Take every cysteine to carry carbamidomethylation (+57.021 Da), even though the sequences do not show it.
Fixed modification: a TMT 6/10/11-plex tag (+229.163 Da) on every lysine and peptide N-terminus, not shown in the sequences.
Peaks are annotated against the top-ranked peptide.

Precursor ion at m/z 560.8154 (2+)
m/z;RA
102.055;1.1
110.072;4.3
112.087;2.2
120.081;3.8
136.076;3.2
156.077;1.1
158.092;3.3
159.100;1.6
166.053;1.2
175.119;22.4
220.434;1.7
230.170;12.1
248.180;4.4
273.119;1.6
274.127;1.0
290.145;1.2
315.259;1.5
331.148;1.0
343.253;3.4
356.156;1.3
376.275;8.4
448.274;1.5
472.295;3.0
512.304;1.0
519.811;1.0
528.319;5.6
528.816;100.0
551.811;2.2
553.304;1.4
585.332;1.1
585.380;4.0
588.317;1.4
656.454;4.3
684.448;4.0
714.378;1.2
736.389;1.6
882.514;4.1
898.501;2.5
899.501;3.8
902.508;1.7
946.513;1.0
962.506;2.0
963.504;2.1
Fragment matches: 175.12 y1; 290.15 y2; 343.25 b1; 472.30 b2; 585.38 b3; 684.45 b4; 946.51 b6; 158.09 y1-NH3; 273.12 y2-NH3; 585.33 y5-CH4SO; 714.38 y6-CH4SO; 882.51 b6-CH4SO; 315.26 a1; 656.45 a4; 528.82 prec-CH4SO²⁺; 551.81 prec-H2O²⁺; 102.06 imm. E; 112.09 imm. R-NH3; 230.17 whole tag
Candidate: LELVM[+15.9949]DR [very strong, 99%]
Modifications: oxidation on M5
Mass error: +0.1 ppm
Share of listed intensity explained: 75%
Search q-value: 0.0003
Order not fixed by the main ion series: none

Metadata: This one is from Oceanidesulfovibrio marinus. Experimental condition: run type: fraction series; strain: CS1; material: cells. The proteins had been digested by trypsin. Fragmentation by HCD; spectra measured on Q Exactive Plus.